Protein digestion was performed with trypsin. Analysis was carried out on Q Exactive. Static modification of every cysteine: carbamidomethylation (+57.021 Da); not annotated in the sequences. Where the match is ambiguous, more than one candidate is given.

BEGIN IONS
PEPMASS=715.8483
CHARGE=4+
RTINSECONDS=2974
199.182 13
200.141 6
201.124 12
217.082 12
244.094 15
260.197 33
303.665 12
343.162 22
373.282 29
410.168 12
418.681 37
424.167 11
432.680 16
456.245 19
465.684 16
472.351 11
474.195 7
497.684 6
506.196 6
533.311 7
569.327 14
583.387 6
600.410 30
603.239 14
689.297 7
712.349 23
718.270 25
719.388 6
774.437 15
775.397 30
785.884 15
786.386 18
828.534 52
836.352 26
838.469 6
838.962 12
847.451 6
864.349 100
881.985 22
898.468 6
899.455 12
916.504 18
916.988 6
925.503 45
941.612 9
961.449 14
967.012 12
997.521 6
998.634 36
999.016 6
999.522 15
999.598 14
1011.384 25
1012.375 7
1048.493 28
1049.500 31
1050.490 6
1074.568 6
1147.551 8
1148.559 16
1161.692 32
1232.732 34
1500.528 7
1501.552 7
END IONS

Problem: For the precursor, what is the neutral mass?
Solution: It comes to 2859.364 Da, via (m/z − 1.00728) × 4.

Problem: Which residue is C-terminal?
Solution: Lysine, i.e. K.

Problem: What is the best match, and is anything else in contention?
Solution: DTDRDNFM(+15.99)SSEDAKAYGLIDQVLLK (prob. 99%)

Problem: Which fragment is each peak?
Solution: 200.141 internal AK, 217.082 b(2)+, 244.094 internal DQ, 260.197 y(2)+, 343.162 internal DQV, 373.282 y(3)+, 424.167 b(7)-NH3++, 432.680 b(7)++, 456.245 internal IDQV, 472.351 y(4)+, 497.684 b(8)-NH3++, 506.196 b(8)++, 583.387 y(5)-NH3+, 600.410 y(5)+, 603.239 b(5)+, 836.352 a(7)+, 838.469 y(15)++, 864.349 b(7)+, 881.985 y(16)++, 916.504 y(17)-H2O++, 916.988 y(17)-NH3++, 925.503 y(17)++, 941.612 y(8)+, 998.634 y(9)+, 999.016 y(18)++, 1011.384 b(8)+, 1161.692 y(10)+, 1232.732 y(11)+